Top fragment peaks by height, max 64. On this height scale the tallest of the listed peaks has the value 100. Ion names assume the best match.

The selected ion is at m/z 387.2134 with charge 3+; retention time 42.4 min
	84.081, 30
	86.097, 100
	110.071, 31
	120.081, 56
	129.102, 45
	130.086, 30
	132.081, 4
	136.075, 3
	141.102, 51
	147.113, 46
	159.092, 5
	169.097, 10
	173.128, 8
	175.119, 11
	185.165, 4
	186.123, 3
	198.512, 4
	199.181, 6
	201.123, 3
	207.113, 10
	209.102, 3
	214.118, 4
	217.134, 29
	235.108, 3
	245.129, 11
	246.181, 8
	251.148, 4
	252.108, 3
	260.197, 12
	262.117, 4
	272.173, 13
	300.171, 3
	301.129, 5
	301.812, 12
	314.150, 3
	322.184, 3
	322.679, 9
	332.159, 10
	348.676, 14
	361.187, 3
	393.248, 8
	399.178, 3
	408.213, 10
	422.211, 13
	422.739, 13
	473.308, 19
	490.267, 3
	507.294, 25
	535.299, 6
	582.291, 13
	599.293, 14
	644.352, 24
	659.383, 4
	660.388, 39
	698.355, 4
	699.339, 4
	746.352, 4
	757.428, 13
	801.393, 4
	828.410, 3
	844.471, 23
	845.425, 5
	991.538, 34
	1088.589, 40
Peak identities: 84.081 Imm-K-NH3; 86.097 Imm-L/I; 110.071 Imm-H; 120.081 Imm-F; 129.102 y1-H2O; 130.086 y1-NH3; 141.102 a2; 147.113 y1; 169.097 b2; 173.128 int(SL-CO); 201.123 int(SL); 207.113 int(FS-CO); 217.134 int(PF-CO); 235.108 int(FS); 245.129 int(PF); 246.181 y2; 251.148 int(LH); 252.108 int(HN); 262.117 int(NF); 314.150 int(PFS-H2O); 322.679 y5++; 332.159 int(PFS); 361.187 int(NFV); 393.248 y3; 399.178 int(HNF); 422.739 y7++; 490.267 y4-NH3; 507.294 y4; 644.352 y5; 757.428 y6; 844.471 y7; 991.538 y8; 1088.589 y9
Peptide candidates:
1. APFSLHNFVK, 99%
Modifications: none
From protein: Cysteine protease (SMACR_08321, A0A8S8ZN70)
Observed mass: 1158.618 Da
Order not fixed by the main ion series: none

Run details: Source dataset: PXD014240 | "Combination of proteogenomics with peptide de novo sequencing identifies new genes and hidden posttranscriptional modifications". organism=Sordaria macrospora. Sample conditions: strain: R19027 (wild type); genotype: wild type; genome: PRJNA391581; material: mycelium; time: 7 days; medium: BMM liquid medium; method: trypsin digestion, pH 8. Protease for the digest: trypsin.